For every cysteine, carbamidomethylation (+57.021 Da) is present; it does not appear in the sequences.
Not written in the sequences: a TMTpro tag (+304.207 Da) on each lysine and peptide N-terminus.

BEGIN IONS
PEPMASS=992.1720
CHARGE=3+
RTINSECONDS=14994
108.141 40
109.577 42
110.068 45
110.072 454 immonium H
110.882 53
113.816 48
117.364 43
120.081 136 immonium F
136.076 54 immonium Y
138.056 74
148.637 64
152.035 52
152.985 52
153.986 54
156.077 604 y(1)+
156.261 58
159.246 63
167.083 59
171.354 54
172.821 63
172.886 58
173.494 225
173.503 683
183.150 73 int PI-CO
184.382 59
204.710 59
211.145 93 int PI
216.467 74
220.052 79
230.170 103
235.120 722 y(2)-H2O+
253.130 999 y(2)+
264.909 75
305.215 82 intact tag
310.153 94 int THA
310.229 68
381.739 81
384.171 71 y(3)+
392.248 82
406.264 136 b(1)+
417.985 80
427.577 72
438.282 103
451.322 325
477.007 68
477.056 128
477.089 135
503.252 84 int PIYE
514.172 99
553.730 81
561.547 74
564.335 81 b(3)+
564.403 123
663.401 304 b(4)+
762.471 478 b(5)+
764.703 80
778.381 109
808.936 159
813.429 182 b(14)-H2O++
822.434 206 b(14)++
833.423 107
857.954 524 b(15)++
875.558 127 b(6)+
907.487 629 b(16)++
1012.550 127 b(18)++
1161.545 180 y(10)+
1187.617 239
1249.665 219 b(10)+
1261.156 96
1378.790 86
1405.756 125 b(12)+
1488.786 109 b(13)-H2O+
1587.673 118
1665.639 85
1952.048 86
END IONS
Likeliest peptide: TTGVVLDSGDGVTHAVPIYEGFAMPH
How sure: near certain, 99%
Modified residues: only the fixed ones
Monoisotopic mass: 2973.4867 Da
Bonds covered: 14 of 25
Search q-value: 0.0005
Order not fixed by the main ion series: T2-G3, D7-D10, G11-V12, T13-H14, P17-I18, Y19-A23

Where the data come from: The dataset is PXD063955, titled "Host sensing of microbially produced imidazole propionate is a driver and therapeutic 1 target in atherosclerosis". The sample under study is from Mus musculus. Proteolytic enzyme: trypsin. Spectra were acquired by HCD fragmentation; the instrument was Orbitrap Fusion.